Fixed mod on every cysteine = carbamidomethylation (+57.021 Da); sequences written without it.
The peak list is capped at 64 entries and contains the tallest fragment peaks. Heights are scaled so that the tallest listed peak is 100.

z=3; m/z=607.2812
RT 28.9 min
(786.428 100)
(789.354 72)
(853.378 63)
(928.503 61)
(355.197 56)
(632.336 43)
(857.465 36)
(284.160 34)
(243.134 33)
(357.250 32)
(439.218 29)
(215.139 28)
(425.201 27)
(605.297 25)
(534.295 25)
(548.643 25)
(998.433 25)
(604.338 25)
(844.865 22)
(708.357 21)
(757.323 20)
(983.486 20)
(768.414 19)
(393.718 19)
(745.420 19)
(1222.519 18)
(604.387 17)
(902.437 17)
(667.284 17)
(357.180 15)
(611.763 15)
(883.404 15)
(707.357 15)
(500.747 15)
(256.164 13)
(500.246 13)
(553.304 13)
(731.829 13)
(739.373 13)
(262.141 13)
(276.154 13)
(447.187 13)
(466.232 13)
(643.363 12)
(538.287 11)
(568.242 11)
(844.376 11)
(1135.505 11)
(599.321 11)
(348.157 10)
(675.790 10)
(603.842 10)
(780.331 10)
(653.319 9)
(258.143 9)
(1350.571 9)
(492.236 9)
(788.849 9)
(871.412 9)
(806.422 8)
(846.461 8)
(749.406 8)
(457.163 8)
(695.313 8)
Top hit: IENLQSHDN(+0.98)SEIYEK (confidence 0.90)
PTMs: deamidation on N9; Chemical formula: C77H118N20O31; Calculated mass: 1818.8272 Da; Precursor error: -3.0 ppm
Peak assignments: {"276.15": "y2", "439.22": "y3", "883.40": "y7", "998.43": "y8", "1135.51": "y9", "568.24": "y9^2+", "1222.52": "y10", "611.76": "y10^2+", "1350.57": "y11", "675.79": "y11^2+", "789.35": "y13^2+", "243.13": "b2", "357.18": "b3", "258.14": "y2-H2O", "534.30": "y4-H2O", "667.28": "y11-NH3^2+", "844.87": "y14-H2O^2+", "215.14": "a2"}

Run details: Sample origin: Arabidopsis thaliana. The study asks how the kinetochore protein KNL2 is degraded in Arabidopsis and tests the role of the APC/C ubiquitin ligase. Tagged KNL2 was affinity-purified from Arabidopsis suspension cells, and the co-purified proteins were identified by gel-based LC-MS/MS to find interaction partners, including ubiquitin-pathway proteins. Experimental condition: extract: IgG bead affinity purification, in-gel tryptic digest. The protease used was trypsin. Instrument for these spectra: maXis.